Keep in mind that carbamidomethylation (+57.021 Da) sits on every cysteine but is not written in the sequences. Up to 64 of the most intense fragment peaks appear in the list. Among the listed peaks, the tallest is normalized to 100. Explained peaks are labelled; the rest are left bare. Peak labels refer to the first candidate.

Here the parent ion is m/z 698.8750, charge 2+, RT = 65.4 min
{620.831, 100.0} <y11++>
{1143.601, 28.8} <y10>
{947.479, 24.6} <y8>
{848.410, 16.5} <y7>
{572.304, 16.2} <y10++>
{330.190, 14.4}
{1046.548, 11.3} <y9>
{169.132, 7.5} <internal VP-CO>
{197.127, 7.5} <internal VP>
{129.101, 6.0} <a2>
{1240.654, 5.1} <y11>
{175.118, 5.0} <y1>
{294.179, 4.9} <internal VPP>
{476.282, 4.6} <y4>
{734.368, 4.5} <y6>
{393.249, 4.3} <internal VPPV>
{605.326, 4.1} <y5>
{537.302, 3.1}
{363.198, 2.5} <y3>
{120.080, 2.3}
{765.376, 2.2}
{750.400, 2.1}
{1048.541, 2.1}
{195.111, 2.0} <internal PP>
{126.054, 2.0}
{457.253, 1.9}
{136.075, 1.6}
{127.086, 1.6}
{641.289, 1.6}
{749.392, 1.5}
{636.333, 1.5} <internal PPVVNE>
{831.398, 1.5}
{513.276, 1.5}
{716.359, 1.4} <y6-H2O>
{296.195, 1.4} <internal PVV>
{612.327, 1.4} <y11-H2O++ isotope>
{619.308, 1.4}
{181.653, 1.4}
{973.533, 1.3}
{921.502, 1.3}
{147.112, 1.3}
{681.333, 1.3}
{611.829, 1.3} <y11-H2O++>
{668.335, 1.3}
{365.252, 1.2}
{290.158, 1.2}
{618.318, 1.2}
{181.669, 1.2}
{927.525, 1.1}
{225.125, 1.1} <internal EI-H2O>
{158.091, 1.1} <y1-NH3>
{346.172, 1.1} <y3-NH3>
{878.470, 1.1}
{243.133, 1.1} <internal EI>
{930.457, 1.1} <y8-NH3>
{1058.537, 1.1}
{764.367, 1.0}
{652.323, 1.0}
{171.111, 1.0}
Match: GVPPVVNEEISTR (prob. 99%)
Mods: none
Calculated mass: 1395.7358 Da
Share of listed intensity explained: 82%
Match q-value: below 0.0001
Neutral mass: 1395.735 Da
Residues whose order the peaks leave open: G1-V2, S11-T12

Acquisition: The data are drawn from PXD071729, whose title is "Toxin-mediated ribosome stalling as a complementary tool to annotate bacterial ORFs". In terms of species, the sample is from Mycobacterium tuberculosis H37Rv. Proteolytic enzyme: trypsin. Instrument used: Orbitrap Eclipse.